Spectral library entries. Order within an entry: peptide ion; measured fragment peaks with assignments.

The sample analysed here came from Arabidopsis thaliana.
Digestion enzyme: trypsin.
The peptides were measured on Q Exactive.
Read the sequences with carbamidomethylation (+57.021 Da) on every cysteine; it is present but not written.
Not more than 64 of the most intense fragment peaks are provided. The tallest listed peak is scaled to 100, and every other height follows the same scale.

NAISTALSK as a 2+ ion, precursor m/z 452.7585
69.0706 2
70.0658 22
72.0814 27
74.0608 10 T immonium
84.0450 12
84.0813 30 K-NH3 immonium
86.0969 100 L/I immonium
87.0559 10 a1
88.0397 21
101.0712 3
102.0550 4
104.0530 1
110.0715 3
113.0710 6
115.0503 2
120.0809 15
129.0657 3
129.1021 25 y1-H2O
130.0863 10 y1-NH3
136.0757 8
141.0656 20
143.1182 1
147.1125 15 y1
157.0965 3
157.1328 5
158.0922 56 a2
169.0602 1 b2-NH3
171.0768 2
173.1279 1
175.1189 19
186.0869 26 b2
197.1285 10
201.1230 3 y4-NH3 2+
205.1006 1
215.1391 22
218.1498 3
234.1445 20 y2
237.1249 2
240.1326 3
242.1126 11 internal STA-H2O
260.1225 9 internal STA
299.1724 4 b3
318.8826 1
326.1685 1
345.2191 2
347.2290 7 y3
355.1988 3
373.2071 6 internal AIST
432.2570 14
519.3139 4 y5
563.2989 5
606.3461 23 y6
664.3450 12
719.4348 8 y7
Confidence: 0.99

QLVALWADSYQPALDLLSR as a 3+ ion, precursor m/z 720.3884
159.0916 15 W immonium
169.0963 6 internal PA
171.1131 2 internal VA
175.1194 7 y1
187.0711 2 internal AD
197.1287 4
201.1243 4 internal LS
214.1551 5 a2
215.1384 3
223.1072 6
229.1003 6
242.1502 5 b2
245.1254 3 y2-NH3
284.1966 3 internal LVA
292.1290 4 internal YQ
298.1411 2
313.1876 2
324.1896 7 b3-NH3
341.2174 4 b3
373.1474 3
394.2453 5 b4-H2O
395.2290 11 b4-NH3
397.2073 7 internal PALD
412.2557 5 b4
442.7638 2 y8 2+
488.3188 30 y4
497.7840 2 y9-H2O 2+
507.3289 5 b5-H2O
508.3116 3 b5-NH3
525.3412 6 b5
576.3350 2
603.3436 14 y5
632.2887 4
675.4101 2
684.3233 5
693.4131 2 b6-H2O
694.3927 3 b6-NH3
711.4099 5
716.4308 14 y6
766.3994 3
787.4680 16 y7
879.4789 3 b8-H2O
880.4610 2 b8-NH3
884.5189 100 y8
995.5502 12 y9-NH3
1012.5694 6 y9
Confidence: 0.99